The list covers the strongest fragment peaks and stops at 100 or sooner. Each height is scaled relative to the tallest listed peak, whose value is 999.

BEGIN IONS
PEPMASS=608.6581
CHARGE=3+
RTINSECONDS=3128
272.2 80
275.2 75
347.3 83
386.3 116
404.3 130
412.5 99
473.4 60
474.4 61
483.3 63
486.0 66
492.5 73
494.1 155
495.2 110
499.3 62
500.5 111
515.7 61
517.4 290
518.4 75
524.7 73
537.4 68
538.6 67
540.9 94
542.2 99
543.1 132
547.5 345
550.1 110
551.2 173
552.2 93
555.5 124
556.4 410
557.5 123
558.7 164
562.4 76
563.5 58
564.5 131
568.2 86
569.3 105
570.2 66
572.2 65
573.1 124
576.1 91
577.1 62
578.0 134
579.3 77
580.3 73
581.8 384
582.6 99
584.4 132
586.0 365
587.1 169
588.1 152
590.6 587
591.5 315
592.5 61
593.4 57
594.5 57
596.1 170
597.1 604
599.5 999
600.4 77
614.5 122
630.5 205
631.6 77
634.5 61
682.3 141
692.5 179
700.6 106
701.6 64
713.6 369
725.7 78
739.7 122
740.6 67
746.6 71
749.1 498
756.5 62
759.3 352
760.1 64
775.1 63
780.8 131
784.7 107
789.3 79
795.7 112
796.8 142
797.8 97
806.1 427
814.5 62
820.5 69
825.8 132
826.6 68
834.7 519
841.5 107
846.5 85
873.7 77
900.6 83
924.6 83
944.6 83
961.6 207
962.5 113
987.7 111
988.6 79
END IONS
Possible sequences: {"[Carbamidomethyl]-VGNPREDGTQVGPIISK": "80%", "other": "20%"}
Measured neutral mass: 1822.952 Da
Marked peaks: 347.3 y3, 614.5 y6, 713.6 y7, 841.5 y8, 500.5 y10^2+, 700.6 y13^2+, 749.1 y14^2+, 806.1 y15^2+, 834.7 y16^2+, 556.4 b10^2+, 634.5 b12^2+

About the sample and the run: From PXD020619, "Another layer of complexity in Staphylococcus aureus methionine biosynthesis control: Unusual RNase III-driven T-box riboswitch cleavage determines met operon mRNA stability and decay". Sample organism: Staphylococcus aureus subsp. aureus str. Newman. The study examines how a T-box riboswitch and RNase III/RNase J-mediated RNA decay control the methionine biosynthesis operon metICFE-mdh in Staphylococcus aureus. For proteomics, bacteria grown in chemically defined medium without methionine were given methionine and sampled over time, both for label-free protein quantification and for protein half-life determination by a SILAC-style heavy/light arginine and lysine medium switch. The enzyme used for digestion was trypsin. For these spectra the fragmentation method was CID. Fragments were measured at unit resolution, so match them within 0.5 m/z.